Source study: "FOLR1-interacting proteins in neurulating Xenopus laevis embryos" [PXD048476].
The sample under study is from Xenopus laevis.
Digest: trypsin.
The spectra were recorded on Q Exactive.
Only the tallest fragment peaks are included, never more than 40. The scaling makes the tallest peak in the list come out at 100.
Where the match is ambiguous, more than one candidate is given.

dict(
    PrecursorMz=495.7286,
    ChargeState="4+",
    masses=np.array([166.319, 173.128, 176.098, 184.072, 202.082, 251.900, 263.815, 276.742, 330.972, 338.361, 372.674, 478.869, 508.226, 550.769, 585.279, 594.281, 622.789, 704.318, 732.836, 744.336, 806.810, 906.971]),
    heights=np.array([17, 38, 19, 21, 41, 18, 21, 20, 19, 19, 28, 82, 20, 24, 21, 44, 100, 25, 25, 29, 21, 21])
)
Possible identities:
* GGSISGGGYGSGGGK[Carbamidomethyl]HSSGGGSR 35%
* something else 65%
Precursor neutral mass: 1978.885 Da
Peak assignments:
184.072,b3-H2O
202.082,b3
372.674,y8++
550.769,y12++
585.279,y13-H2O++
594.281,y13++
622.789,y14++
704.318,y15++
732.836,y16++
744.336,y8